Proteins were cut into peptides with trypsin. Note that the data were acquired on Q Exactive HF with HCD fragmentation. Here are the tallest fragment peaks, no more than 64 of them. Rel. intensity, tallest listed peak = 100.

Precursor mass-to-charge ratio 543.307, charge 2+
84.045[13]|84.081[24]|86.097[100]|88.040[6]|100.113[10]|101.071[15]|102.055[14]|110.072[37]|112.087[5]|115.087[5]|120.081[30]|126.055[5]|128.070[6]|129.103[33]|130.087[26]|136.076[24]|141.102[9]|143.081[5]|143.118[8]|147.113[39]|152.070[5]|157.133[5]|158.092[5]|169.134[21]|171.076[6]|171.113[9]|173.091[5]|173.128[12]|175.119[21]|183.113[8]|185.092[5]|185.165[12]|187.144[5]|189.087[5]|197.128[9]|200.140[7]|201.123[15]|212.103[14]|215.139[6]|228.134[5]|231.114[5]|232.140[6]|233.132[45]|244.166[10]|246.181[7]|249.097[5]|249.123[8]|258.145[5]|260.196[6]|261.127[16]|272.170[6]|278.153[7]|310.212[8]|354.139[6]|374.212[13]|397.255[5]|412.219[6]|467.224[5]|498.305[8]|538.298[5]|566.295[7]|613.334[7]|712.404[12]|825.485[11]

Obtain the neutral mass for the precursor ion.
Evaluating 2 × (m/z − 1.00728) gives 1084.599 Da.

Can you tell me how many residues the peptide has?
It contains 9 residues.

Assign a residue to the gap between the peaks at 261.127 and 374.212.
That is a gap of 113.085, so it matches leucine or isoleucine (L/I) (residue mass 113.084).

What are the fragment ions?
  147.11 y1 +K
  260.20 y2 +L
  397.26 y3 +H
  498.31 y4 +T
  613.33 y5 +D
  712.40 y6 +V
  825.49 y7 +L
  261.13 b2 +M[+15.9949]L
  374.21 b3 +L
  129.10 y1-H2O
  130.09 y1-NH3
  197.13 b2-CH4SO
  310.21 b3-CH4SO
  233.13 a2
  354.14 internal DTH
  467.22 internal DTHL
  84.08 K-NH3 immonium
  86.10 L/I immonium
  88.04 D immonium
  110.07 H immonium

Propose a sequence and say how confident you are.
M[+15.9949]LLVDTHLK, almost certain

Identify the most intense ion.
What appears at m/z 86.097 is L/I immonium, namely the immonium ion of leucine or isoleucine.

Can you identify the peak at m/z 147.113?
For m/z 147.113, the assignment is y1: the last residue (K), charge 1+.

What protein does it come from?
glutamate synthase (NADH) (CELE_W07E11.1, K8F7V7, Caenorhabditis elegans), residues 416 to 424.

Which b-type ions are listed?
b2 and b3.